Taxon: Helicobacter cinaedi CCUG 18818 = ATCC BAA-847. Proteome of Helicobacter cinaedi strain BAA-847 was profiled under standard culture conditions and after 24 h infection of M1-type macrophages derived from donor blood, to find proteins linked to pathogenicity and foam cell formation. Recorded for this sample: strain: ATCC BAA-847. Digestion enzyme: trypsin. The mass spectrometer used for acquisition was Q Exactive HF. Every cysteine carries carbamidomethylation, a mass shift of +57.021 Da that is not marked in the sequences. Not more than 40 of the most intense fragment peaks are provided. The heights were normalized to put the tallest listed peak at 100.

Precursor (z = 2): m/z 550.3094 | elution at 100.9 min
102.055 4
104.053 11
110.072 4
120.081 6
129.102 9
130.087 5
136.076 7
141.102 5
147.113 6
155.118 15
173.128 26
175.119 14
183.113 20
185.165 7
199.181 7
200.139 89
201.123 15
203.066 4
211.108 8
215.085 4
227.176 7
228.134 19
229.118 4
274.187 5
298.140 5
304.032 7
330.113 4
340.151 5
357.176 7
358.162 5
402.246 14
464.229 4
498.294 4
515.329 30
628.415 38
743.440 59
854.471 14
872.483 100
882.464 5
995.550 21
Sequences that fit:
#1 NLEDILQVR	0.99
Modified residues: none | Intensity explained: 71% | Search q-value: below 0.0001 | Measured neutral mass: 1098.604 Da | Residues whose order the peaks leave open: N1-L2
Fragment assignments: 102.06 (imm E), 175.12 (y1), 199.18 (int IL-CO), 200.14 (a2), 201.12 (int DI-CO), 211.11 (b2-NH3), 227.18 (int IL), 228.13 (b2), 229.12 (int DI), 274.19 (y2), 340.15 (b3-NH3), 357.18 (b3), 358.16 (int LED), 402.25 (y3), 515.33 (y4), 628.42 (y5), 743.44 (y6), 854.47 (y7-H2O), 872.48 (y7)